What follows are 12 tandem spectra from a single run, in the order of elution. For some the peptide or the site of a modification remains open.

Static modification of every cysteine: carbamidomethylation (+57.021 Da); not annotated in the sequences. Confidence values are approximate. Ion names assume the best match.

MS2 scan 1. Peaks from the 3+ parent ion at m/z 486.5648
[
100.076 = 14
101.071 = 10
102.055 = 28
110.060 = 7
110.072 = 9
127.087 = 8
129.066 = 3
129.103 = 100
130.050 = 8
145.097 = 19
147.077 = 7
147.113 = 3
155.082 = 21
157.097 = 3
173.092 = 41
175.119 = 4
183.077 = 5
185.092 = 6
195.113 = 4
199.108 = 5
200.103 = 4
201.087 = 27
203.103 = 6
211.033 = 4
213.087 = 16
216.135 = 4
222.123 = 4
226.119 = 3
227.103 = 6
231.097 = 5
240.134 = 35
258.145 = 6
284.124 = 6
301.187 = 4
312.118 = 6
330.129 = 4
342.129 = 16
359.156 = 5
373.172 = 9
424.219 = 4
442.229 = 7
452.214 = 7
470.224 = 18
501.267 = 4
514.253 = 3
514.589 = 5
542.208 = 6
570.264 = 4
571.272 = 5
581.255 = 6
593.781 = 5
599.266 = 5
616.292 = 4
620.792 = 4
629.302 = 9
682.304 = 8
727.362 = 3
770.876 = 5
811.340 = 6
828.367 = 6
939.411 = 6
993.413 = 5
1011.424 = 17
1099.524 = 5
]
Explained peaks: none made
ID: none found

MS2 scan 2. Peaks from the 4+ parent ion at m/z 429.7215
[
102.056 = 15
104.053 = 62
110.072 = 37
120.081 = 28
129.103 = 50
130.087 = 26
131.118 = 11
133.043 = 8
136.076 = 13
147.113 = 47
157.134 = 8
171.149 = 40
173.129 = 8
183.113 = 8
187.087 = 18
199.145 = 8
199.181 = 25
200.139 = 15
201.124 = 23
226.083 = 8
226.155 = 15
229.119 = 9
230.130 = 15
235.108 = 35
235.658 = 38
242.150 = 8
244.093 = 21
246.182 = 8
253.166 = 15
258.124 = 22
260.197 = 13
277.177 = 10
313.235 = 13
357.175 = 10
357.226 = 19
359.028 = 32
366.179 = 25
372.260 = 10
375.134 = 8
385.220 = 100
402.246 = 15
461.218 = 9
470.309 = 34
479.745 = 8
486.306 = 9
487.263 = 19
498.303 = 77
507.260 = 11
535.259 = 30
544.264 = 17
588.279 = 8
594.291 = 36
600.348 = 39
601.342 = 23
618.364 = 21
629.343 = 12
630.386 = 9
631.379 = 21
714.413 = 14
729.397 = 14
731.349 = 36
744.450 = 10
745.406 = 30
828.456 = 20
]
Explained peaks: none made
ID: no reliable match

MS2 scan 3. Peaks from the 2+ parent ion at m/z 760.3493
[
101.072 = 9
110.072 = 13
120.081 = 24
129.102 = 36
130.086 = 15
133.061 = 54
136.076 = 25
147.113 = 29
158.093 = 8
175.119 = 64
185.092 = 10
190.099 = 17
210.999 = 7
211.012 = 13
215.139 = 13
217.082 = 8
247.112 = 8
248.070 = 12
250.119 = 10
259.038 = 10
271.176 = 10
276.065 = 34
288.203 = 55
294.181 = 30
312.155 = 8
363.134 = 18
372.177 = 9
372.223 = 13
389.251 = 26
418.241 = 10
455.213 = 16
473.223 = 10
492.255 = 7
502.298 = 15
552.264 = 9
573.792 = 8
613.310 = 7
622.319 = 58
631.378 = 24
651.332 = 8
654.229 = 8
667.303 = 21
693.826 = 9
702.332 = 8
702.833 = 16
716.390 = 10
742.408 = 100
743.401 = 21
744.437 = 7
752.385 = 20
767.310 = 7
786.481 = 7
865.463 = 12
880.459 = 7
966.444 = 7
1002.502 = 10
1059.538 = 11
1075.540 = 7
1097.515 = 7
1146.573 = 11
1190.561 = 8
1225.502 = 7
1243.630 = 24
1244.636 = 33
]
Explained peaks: none made
ID: no peptide assigned

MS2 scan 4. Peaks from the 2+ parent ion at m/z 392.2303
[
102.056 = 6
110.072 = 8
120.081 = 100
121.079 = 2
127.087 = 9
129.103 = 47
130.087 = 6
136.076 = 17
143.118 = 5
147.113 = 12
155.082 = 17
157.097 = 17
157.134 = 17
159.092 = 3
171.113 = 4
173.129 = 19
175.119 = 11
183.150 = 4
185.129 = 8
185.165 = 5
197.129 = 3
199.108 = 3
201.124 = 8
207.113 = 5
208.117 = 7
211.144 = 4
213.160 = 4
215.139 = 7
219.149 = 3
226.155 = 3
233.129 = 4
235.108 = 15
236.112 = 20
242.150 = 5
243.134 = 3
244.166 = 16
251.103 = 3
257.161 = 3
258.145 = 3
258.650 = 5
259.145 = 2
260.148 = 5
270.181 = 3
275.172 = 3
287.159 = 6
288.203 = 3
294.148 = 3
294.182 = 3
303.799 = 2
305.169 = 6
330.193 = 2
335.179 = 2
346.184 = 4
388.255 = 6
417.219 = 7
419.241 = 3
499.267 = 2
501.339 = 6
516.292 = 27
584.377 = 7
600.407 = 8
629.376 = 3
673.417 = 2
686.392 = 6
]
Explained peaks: none made
ID: no peptide assigned

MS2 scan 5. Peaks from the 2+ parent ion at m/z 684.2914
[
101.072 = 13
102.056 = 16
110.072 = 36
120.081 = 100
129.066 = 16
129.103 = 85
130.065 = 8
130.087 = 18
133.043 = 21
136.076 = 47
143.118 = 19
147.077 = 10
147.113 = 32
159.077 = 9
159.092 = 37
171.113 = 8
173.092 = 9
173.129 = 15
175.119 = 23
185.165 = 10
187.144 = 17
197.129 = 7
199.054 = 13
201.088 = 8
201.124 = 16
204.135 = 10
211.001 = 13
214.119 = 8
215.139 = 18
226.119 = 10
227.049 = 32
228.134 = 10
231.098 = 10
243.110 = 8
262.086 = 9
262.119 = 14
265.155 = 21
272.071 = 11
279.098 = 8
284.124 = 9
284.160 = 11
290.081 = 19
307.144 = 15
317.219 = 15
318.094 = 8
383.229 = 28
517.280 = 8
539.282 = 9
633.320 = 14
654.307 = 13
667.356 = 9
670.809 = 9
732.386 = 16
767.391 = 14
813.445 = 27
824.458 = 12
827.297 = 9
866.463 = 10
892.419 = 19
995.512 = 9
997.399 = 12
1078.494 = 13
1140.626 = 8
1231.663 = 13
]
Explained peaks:
  147.113 y1
  317.219 y3
  633.320 y6
  732.386 y7
  892.419 y8
  1078.494 y9
  290.081 b2
  129.103 y1-H2O
  130.087 y1-NH3
  272.071 b2-H2O
  102.056 a1
  262.086 a2
  133.043 imm(C(cam))
  159.092 imm(W)
ID: ECWCVNSDGIK (95%)
Cleavages seen: 6 of 10; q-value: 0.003; Source protein: Thyroglobulin-like (LOC116298956, A0A6P8ICG6)

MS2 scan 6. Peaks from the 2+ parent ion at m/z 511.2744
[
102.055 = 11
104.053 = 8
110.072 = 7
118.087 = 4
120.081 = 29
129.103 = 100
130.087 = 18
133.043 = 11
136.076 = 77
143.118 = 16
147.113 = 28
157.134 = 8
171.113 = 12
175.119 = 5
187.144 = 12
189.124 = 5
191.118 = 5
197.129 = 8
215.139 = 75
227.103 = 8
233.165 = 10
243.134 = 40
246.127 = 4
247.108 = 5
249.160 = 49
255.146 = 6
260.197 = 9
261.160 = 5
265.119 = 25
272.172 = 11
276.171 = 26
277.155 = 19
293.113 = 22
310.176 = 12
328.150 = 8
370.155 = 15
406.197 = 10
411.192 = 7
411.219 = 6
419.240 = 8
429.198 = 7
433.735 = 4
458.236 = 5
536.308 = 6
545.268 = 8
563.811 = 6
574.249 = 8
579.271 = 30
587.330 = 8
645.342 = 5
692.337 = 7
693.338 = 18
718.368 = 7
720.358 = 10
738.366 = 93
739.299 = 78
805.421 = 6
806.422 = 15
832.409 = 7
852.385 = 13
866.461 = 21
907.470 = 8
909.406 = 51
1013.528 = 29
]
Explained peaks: none made
ID: not identified

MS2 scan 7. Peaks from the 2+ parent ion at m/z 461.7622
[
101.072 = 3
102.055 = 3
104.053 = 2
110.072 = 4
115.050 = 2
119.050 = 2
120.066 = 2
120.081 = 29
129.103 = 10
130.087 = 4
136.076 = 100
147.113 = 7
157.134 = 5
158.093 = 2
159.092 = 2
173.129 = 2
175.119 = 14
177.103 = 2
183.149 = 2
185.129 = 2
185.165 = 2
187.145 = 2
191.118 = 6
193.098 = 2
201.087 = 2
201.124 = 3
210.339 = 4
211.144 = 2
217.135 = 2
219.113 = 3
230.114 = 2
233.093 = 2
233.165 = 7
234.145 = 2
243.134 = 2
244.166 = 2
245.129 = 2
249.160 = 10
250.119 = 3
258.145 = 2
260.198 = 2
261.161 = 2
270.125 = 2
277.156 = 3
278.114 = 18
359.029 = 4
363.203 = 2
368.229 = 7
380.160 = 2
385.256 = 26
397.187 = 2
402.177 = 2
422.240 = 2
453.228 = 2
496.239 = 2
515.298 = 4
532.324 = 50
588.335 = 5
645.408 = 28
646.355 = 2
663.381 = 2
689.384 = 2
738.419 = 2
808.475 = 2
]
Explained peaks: none made
ID: not identified

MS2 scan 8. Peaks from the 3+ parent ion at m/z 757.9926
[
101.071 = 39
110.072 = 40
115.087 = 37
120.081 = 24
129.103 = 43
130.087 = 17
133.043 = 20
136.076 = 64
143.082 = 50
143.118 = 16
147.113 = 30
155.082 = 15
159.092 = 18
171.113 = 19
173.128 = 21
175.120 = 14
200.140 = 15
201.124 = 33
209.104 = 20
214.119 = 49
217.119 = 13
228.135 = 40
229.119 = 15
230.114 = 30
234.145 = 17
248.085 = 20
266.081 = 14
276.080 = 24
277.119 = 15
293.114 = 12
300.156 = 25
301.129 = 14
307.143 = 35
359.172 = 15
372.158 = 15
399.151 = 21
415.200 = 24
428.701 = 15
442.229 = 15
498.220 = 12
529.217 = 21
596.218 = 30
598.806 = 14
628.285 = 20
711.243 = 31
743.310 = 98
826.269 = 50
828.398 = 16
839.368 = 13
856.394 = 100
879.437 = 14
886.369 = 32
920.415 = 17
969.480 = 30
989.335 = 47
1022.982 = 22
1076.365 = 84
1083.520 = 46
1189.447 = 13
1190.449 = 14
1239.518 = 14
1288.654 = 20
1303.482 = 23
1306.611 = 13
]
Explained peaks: none made
ID: unassigned

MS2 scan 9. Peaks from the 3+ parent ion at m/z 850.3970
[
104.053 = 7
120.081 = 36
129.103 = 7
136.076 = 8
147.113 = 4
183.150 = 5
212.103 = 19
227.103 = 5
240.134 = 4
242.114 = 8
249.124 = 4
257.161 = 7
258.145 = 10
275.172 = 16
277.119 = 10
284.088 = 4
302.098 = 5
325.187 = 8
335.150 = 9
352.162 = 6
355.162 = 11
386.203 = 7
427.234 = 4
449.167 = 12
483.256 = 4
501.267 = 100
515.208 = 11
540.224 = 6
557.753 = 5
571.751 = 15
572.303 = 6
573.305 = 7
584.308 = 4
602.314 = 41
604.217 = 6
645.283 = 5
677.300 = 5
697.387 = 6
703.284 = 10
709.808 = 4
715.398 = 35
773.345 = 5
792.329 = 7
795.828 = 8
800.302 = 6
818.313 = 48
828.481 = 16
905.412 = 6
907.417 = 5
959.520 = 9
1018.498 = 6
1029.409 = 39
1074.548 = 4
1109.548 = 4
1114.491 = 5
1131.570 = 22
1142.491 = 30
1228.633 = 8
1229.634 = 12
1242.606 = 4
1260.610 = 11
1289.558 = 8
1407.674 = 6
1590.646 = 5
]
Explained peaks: none made
ID: unknown

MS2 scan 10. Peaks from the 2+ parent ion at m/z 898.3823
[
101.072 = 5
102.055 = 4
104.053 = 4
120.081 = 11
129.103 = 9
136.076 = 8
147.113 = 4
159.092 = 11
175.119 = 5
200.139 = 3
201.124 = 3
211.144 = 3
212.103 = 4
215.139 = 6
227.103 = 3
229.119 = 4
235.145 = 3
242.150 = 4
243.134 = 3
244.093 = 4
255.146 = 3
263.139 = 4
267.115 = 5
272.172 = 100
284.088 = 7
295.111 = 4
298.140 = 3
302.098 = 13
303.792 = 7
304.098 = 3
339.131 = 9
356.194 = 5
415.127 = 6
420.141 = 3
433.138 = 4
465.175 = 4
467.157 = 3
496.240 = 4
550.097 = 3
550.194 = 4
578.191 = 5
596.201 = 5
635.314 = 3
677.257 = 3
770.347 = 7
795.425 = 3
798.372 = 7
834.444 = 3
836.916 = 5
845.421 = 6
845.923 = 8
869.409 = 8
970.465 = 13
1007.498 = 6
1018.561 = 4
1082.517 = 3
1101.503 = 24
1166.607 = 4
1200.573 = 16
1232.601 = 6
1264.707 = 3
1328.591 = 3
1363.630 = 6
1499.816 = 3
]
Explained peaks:
  175.119 y1
  272.172 y2
  635.314 y5
  798.372 y6
  869.409 y7
  970.465 y8
  1101.503 y9
  1200.573 y10
  1363.630 y11
  302.098 b3
  433.138 b4
  596.201 b5
  255.146 y2-NH3
  284.088 b3-H2O
  415.127 b4-H2O
  578.191 b5-H2O
  677.257 b6-H2O
  102.055 a1
  235.145 int YV-CO
  263.139 int YV
  267.115 int MY-CO
  295.111 int MY
  304.098 int GDM
  467.157 int GDMY
  104.053 imm(M)
  120.081 imm(F)
  136.076 imm(Y)
ID: EGDMYVMTAYFTDPR (90%)
Cleavages seen: 10 of 14; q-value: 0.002; Source protein: Uncharacterized protein LOC116302858 (LOC116302858, A0A6P8IMR5)

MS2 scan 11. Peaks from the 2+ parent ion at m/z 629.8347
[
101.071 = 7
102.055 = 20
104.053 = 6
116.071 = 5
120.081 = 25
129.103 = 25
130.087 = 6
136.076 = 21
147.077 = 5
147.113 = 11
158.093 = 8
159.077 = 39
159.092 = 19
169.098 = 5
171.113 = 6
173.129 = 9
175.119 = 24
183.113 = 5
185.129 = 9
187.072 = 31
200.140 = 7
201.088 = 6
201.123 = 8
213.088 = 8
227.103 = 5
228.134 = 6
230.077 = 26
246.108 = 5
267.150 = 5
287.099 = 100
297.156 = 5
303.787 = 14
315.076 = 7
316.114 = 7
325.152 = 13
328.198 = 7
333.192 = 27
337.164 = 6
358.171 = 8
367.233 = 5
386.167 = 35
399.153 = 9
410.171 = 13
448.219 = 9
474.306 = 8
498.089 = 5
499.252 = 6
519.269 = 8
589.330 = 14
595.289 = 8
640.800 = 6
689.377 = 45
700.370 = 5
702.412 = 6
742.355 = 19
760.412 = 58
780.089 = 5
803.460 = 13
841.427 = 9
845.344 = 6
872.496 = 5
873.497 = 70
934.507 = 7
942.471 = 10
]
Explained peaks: none made
ID: unassigned

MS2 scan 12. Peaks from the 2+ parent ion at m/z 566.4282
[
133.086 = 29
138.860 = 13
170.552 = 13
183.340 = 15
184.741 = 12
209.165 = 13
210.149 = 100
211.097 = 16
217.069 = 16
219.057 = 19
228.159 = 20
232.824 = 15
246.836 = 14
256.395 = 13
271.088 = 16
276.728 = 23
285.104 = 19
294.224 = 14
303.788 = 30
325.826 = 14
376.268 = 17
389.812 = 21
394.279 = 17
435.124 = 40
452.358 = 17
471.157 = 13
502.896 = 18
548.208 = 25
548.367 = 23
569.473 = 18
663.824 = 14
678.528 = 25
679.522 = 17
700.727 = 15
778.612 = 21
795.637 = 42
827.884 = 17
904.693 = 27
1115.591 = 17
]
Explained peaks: none made
ID: none found

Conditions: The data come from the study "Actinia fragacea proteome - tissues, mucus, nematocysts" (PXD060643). Sampled organism(s): Actinia fragacea. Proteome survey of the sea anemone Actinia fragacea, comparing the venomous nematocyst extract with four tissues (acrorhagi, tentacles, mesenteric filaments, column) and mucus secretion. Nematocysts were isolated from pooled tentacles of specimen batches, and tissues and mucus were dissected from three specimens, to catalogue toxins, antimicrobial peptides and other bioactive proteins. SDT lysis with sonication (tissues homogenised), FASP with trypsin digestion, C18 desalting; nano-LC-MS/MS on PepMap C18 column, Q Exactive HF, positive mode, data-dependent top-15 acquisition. Experimental condition: extract: SDT buffer protein extract, trypsin digest. Proteins were cut into peptides with trypsin. MS2 spectra: HCD, acquired on Q Exactive HF.